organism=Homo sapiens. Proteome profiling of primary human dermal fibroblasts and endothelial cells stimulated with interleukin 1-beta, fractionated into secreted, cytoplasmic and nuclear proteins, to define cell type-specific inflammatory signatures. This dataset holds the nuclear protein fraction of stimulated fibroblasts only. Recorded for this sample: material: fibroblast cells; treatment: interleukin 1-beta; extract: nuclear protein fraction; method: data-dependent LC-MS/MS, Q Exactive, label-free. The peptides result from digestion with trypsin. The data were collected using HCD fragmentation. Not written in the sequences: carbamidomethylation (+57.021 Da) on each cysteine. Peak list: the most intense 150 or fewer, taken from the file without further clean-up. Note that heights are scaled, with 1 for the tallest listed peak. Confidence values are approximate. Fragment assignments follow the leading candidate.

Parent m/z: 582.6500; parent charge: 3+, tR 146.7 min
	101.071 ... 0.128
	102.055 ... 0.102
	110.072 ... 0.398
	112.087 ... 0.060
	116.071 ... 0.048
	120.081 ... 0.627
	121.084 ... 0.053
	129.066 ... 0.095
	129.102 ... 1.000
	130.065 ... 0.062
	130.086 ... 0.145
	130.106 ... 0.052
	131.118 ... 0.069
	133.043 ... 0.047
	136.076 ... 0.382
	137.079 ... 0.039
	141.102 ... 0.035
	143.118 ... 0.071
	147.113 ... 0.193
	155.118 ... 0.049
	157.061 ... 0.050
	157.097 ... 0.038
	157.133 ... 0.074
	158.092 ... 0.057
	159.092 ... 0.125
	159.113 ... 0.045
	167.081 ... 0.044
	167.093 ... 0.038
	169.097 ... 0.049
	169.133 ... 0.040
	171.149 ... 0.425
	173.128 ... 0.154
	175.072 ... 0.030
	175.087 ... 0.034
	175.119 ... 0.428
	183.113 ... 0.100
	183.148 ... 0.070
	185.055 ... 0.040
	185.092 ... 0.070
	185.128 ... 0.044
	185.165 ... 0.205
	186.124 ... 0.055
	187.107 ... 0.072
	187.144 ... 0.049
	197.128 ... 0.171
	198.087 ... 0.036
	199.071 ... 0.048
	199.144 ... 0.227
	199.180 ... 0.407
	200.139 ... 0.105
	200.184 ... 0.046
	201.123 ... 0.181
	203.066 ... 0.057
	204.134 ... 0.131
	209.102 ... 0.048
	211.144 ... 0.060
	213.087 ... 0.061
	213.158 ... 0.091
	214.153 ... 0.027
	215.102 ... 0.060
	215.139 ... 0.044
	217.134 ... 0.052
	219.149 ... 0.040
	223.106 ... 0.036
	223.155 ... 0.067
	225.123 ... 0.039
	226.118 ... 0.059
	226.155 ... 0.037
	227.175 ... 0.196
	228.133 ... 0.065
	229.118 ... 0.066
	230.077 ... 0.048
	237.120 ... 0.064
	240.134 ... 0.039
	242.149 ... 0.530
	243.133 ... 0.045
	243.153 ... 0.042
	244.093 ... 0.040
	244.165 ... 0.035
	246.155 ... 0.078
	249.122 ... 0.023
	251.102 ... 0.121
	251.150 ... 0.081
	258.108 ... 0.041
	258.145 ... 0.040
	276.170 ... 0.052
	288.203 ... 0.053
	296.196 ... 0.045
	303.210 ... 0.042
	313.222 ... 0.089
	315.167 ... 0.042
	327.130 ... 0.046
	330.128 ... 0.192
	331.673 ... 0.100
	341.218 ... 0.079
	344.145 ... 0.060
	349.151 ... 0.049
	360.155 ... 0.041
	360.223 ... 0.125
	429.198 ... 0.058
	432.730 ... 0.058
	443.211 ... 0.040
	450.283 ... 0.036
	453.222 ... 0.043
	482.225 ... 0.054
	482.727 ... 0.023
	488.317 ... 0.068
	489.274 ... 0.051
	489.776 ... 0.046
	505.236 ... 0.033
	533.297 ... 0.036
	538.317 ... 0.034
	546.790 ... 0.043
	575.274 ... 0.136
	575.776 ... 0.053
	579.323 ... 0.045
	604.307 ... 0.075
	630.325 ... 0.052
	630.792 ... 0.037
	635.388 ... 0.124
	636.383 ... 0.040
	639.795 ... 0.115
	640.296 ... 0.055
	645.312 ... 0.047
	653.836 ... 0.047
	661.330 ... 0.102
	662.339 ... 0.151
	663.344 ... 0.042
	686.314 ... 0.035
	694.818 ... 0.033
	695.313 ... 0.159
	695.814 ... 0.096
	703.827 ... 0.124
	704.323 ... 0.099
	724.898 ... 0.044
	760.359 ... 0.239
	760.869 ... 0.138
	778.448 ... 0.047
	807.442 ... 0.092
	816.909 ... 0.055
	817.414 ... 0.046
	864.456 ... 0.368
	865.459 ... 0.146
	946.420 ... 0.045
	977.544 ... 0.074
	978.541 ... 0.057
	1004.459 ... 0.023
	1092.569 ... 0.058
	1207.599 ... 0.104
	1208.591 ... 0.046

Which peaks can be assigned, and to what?
a2	101.071
imm F	120.081
imm F M+1	121.084
b2	129.066
y1-H2O	129.102
y1-NH3	130.086
y1-H2O M+1	130.106
y1	147.113
y2-H2O	186.124
y2-NH3	187.107
y2	204.134
a3	214.153
internal LGG	228.133
internal GGD	230.077
b3	242.149
b3 M+1	243.153
a4	313.222
internal VN(+0.98)D	330.128
b4	341.218
internal N(+0.98)DL	344.145
y4	360.223
internal VVN(+0.98)D	429.198
y9 2+	432.730
internal VN(+0.98)DL	443.211
y5	488.317
y10 2+	489.274
y10 2+ M+1	489.776
y11 2+	546.790
y12 2+	604.307
y6	635.388
b7-H2O	636.383
y13-NH3 2+	645.312
y13 2+	653.836
y8	807.442
y9	864.456
y9 M+1	865.459
y10	977.544
y10 M+1	978.541
y11	1092.569
y12	1207.599

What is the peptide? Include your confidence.
GALVVVN(+0.98)DLGGDFKGVGK (prob. 90%)

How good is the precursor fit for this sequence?
Error -4.5 ppm vs. calculated m/z 582.6526.

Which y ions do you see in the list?
y1, y2, y4, y5, y6, y8, y9, y10, y11, y12 and y13.

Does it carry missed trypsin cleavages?
Missed cleavages: 1; C-terminal to K14.